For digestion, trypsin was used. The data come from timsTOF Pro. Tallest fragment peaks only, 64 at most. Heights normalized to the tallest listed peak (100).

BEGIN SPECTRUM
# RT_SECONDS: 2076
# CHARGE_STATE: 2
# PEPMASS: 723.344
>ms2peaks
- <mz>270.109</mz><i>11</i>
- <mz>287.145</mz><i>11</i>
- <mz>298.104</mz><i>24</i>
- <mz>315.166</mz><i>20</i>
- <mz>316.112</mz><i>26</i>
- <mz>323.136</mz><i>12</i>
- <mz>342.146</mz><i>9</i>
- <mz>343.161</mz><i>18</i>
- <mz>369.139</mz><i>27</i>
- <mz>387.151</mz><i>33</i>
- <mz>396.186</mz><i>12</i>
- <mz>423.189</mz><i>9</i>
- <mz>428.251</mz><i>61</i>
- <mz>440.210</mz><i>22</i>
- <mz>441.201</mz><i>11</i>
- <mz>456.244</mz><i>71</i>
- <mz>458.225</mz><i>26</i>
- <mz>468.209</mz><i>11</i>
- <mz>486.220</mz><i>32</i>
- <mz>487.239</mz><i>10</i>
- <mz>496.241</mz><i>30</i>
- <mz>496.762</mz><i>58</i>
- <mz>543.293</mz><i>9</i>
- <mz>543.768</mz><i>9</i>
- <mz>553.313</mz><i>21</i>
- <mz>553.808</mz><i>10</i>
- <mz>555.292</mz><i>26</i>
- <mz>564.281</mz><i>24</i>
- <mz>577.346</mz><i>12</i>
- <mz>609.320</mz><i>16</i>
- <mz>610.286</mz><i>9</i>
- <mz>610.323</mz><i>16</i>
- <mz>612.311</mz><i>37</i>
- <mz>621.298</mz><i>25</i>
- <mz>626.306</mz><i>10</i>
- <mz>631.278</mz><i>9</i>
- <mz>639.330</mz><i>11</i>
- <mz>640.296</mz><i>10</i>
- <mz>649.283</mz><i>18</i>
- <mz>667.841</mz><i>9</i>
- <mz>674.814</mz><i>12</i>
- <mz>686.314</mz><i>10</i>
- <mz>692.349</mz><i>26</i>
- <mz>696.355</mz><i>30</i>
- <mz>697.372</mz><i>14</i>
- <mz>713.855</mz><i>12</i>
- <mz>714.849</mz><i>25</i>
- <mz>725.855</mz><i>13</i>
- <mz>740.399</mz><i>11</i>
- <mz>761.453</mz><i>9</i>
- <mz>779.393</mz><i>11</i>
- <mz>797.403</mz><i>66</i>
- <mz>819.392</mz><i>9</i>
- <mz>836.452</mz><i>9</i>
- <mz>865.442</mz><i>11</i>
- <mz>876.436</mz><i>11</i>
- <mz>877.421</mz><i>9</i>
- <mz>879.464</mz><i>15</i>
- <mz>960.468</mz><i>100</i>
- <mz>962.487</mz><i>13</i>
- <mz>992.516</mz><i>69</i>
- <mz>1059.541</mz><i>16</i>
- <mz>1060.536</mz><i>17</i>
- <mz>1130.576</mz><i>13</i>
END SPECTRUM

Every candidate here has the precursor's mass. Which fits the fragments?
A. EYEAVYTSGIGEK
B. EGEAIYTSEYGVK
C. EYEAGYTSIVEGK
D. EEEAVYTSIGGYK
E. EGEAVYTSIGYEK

E, that is, EGEAVYTSIGYEK. Matched b and y ions: 0 for A, 4 for B, 0 for C, 0 for D and 11 for E.

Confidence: 0.99
Fragment matches:
496.241  y4+
609.320  y5+
696.355  y6+
797.403  y7+
960.468  y8+
1059.541  y9+
1130.576  y10+
316.112  b3+
387.151  b4+
486.220  b5+
649.283  b6+
779.393  y7-H2O+
298.104  b3-H2O+
369.139  b4-H2O+
468.209  b5-H2O+
631.278  b6-H2O+
458.225  a5+
1060.536  y9+ iso1